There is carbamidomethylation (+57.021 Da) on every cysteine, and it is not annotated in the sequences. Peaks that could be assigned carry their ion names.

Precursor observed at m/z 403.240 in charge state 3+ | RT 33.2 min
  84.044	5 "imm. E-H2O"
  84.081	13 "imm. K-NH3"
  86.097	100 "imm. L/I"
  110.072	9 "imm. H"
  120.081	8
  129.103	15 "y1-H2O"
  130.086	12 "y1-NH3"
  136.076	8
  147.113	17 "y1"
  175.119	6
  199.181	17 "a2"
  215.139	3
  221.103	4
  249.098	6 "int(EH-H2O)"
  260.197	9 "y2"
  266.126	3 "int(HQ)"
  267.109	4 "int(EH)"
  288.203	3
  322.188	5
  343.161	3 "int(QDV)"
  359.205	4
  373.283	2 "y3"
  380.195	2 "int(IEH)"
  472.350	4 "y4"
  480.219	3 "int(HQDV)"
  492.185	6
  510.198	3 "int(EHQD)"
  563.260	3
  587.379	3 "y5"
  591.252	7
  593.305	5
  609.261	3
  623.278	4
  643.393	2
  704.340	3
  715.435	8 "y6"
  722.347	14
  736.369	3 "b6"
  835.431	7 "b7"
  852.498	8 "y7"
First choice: LIEHQDVIIK
Confidence: almost certain, 99%
Modified residues: none | Calculated monoisotopic mass: 1206.6972 Da | Observed mass: 1206.698 Da | Stretches of unproven order: L1-E3

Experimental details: The origin of the sample is Schistosoma mansoni. Sample conditions: material: esophageal fragment; time: adult, 45 days after mouse infection. enzyme=trypsin.